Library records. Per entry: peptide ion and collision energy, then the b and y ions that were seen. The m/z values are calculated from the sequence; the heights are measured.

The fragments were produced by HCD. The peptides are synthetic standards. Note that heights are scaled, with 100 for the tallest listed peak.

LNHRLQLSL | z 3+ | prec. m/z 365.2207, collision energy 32
110.071		12 imm. H,
132.102		61 y1,
219.134		16 y2,
228.134		12 b2,
261.151		17 b4 2+,
317.693		20 b5 2+,
365.193		10 b3,
381.722		100 b6 2+,
438.264		6 b7 2+,
521.294		29 b4,
634.378		24 b5,
762.437		43 b6,
875.521		2 b7

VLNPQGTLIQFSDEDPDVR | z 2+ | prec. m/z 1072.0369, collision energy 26
175.119		6 y1,
213.160		11 b2,
274.187		29 y2,
327.203		13 b3,
389.214		1 y3,
486.267		45 y4,
552.314		4 b5,
601.294		5 y5,
609.336		2 b6,
710.383		6 b7,
730.337		8 y6,
823.467		11 b8,
845.364		5 y7,
860.413		2 y15 2+,
908.939		100 y16 2+,
932.396		17 y8,
936.551		9 b9,
965.961		19 y17 2+,
1064.610		3 b10,
1079.464		21 y9,
1207.523		34 y10,
1211.678		3 b11,
1320.607		26 y11,
1433.691		13 y12,
1534.738		8 y13,
1591.760		18 y14,
1657.807		2 b15,
1816.871		12 y16

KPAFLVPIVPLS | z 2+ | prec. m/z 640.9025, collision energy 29
219.134		4 y2,
316.187		100 y3,
377.237		4 b7 2+,
415.255		4 y4,
433.779		1 b8 2+,
483.313		4 b9 2+,
531.839		6 b10 2+,
557.345		2 b5,
625.392		4 y6,
656.413		20 b6,
753.466		2 b7,
866.550		11 b8,
965.618		70 b9

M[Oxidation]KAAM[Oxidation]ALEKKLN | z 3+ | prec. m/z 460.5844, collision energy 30
133.061		47 y1,
246.145		9 y2,
276.138		16 b2,
283.127		16 b5 2+,
318.646		19 b6 2+,
372.734		10 y6 2+,
374.240		20 y3,
375.188		5 b7 2+,
408.253		9 y7 2+,
481.771		13 y8 2+,
502.335		35 y4,
517.289		29 y9 2+,
552.808		100 y10 2+,
565.247		13 b5,
567.804		14 b10 2+,
616.855		20 y11 2+,
631.377		60 y5,
636.284		44 b6,
744.461		15 y6,
749.368		6 b7,
815.499		8 y7,
962.534		5 y8

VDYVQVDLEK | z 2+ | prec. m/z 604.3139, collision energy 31
147.113		11 y1,
215.103		58 b2,
276.155		11 y2,
366.200		2 y6 2+,
378.166		59 b3,
389.239		22 y3,
415.735		3 y7 2+,
477.234		5 b4,
497.266		3 y8 2+,
504.266		35 y4,
603.335		44 y5,
605.293		9 b5,
731.393		100 y6,
830.462		61 y7,
993.525		51 y8,
1108.552		41 y9

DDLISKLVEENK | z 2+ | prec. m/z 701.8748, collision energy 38
147.113		38 y1,
231.061		100 b2,
261.156		58 y2,
344.145		93 b3,
390.198		16 y3,
457.229		15 b4,
473.764		6 y8 2+,
519.241		33 y4,
530.306		6 y9 2+,
544.261		7 b5,
586.848		5 y10 2+,
618.309		36 y5,
644.361		34 y11 2+,
731.393		37 y6,
785.440		16 b7,
859.488		17 y7,
884.509		5 b8,
946.520		63 y8,
1013.551		2 b9,
1059.604		15 y9

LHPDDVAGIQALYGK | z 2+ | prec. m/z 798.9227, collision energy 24
147.113		1 y1,
204.134		2 y2,
251.150		84 b2,
367.198		4 y3,
551.319		1 y5,
559.285		2 b11 2+,
578.257		1 b5,
673.851		20 y13 2+,
677.325		3 b6,
679.377		3 y6,
742.381		9 y14 2+,
748.362		2 b7,
849.483		3 y8,
918.468		1 b9,
920.520		3 y9,
1019.588		1 y10,
1134.615		2 y11,
1230.648		4 b12,
1249.642		2 y12,
1346.695		100 y13

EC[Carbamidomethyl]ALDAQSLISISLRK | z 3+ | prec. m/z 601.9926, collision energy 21
290.081		7 b2,
352.227		2 y6 2+,
361.118		3 b3,
503.330		1 y4,
508.827		4 y9 2+,
572.856		7 y10 2+,
608.375		33 y11 2+,
665.888		100 y12 2+,
703.446		3 y6,
722.430		48 y13 2+,
757.949		65 y14 2+,
816.530		2 y7,
837.964		1 y15 2+

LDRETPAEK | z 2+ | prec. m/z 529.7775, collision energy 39
147.113		78 y1,
276.155		22 y2,
347.193		7 y3,
356.685		7 b6 2+,
385.219		8 b3,
415.722		8 y7 2+,
444.245		20 y4,
514.262		10 b4,
615.310		75 b5,
783.400		100 b7,
912.442		59 b8

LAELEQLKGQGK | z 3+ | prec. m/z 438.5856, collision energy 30
147.113		9 y1,
185.128		52 b2,
195.111		3 y4 2+,
204.134		25 y2,
314.171		24 b3,
315.700		2 y6 2+,
332.193		4 y3,
379.730		11 y7 2+,
389.214		53 y4,
427.255		3 b4,
444.251		31 y8 2+,
491.782		3 b9 2+,
500.793		76 y9 2+,
517.309		41 y5,
565.314		71 y10 2+,
600.833		100 y11 2+,
630.393		49 y6,
684.356		8 b6,
758.452		23 y7,
797.440		5 b7,
887.495		31 y8,
1000.579		12 y9

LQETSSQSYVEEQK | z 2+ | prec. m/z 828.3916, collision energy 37
147.113		7 y1,
242.150		100 b2,
275.171		22 y2,
371.193		18 b3,
404.214		18 y3,
533.257		44 y4,
632.325		33 y5,
795.388		21 y6,
882.420		30 y7,
1097.511		26 y9,
1184.543		12 y10,
1285.591		16 y11,
1414.633		15 y12